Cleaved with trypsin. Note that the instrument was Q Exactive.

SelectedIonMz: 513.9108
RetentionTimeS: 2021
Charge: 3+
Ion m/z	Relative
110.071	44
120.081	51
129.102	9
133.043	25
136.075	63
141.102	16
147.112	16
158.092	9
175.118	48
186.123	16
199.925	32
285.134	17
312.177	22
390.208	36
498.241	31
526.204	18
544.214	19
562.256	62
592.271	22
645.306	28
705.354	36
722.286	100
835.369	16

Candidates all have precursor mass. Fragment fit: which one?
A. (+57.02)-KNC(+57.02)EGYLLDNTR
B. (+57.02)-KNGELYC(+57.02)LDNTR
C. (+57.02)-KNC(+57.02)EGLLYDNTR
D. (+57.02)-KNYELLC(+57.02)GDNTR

The answer is D, (+57.02)-KNYELLC(+57.02)GDNTR. b and y ions matched in the spectrum: 3 for A, 4 for B, 3 for C and 8 for D.

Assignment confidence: 85%
Peak labels: 133.04 -> imm C(cam) | 136.08 -> imm Y | 158.09 -> y1-NH3 | 175.12 -> y1 | 186.12 -> b1 | 390.21 -> y3 | 562.26 -> y5 | 592.27 -> b4 | 705.35 -> b5 | 722.29 -> y6 | 835.37 -> y7